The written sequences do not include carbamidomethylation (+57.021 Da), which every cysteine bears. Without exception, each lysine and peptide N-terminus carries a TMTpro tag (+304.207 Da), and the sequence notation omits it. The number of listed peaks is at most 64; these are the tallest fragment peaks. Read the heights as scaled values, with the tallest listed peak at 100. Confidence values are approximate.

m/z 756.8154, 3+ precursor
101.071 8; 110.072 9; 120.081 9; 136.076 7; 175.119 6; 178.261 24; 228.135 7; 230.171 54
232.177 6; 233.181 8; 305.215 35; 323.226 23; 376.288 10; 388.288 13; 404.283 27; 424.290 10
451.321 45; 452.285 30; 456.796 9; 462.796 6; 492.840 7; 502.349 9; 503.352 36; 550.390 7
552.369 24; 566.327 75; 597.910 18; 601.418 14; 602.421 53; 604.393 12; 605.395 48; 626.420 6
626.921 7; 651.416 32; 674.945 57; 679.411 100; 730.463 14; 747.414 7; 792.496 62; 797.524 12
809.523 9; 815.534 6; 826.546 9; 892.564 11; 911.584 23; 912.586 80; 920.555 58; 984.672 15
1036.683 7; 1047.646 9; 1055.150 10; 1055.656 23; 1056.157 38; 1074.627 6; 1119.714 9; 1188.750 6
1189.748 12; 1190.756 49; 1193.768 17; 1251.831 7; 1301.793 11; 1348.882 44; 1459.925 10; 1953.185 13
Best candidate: FNIIQPGPIKTK
Probability: 99%
Formula: C88[13C]21H181N19[15N]6O25
Bond coverage: 10 of 11
Protein: 2,4-dienoyl-CoA reductase [(3E)-enoyl-CoA-producing], mitochondrial (Decr1, Q9CQ62)
Protein positions: 235-246
Taxon: Mus musculus
Observed mass: 2267.424 Da
Peak labels:
y1 +K: 451.321
y2 +T: 552.369
y3 +K: 984.672
y3^2+: 492.840
y5^2+ +PI: 597.910
y6 +G: 1251.831
y6^2+: 626.420
y7 +P: 1348.882
y7^2+: 674.945
b1 +F: 452.285
b2 +N: 566.327
b3 +I: 679.411
b4 +I: 792.496
b5 +Q: 920.555
b7 +PG: 1074.627
y8-17: 1459.925
y8-17^2+: 730.463
a1: 424.290
a3: 651.416
a5: 892.564
internal-NI: 228.135
internal-PGPIK: 797.524
imm Q: 101.071
imm F: 120.081
whole tag: 305.215
y6^2+ 13C: 626.921
Probable co-eluting peptide: VVVPPLPGK (2+, m/z 757.51): b2 503.352, b3 602.421, y3 605.395, y5 815.534, y6 912.586

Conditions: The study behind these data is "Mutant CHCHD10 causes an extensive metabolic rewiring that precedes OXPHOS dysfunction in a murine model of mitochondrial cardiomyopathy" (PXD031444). Taxon: Mus musculus. Recorded for this sample: material: heart. The proteins were cleaved with trypsin. Mass spectrometer Orbitrap Fusion Lumos, fragmentation HCD.